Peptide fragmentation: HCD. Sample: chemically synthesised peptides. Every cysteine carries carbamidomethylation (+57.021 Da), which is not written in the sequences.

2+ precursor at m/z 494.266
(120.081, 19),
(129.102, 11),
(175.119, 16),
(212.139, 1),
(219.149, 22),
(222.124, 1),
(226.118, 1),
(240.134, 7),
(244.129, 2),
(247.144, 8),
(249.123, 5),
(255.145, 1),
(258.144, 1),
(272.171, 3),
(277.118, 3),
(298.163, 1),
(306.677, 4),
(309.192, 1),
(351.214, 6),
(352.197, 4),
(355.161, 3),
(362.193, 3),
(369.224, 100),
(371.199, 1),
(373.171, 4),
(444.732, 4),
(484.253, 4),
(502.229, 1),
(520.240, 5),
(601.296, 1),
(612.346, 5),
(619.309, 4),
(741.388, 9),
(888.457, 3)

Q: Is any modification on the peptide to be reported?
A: No, none.

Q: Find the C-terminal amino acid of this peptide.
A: The residue is arginine (R).

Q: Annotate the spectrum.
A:
m/z 175.119: y1
m/z 272.171: y2
m/z 369.224: y3
m/z 484.253: y4
m/z 612.346: y5
m/z 306.677: y5^2+
m/z 741.388: y6
m/z 371.199: y6^2+
m/z 888.457: y7
m/z 444.732: y7^2+
m/z 247.144: b2
m/z 619.309: b5
m/z 255.145: y2-NH3
m/z 351.214: y3-H2O
m/z 352.197: y3-NH3
m/z 298.163: y5-NH3^2+
m/z 362.193: y6-H2O^2+
m/z 244.129: b4-NH3^2+
m/z 601.296: b5-H2O
m/z 219.149: a2
m/z 240.134: internal EK-H2O
m/z 249.123: internal FE-CO
m/z 258.144: internal EK
m/z 277.118: internal FE
m/z 355.161: internal EKD-H2O
m/z 373.171: internal EKD
m/z 520.240: internal FEKD
m/z 120.081: F immonium

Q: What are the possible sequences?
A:
1. VFEKDPPR (0.99)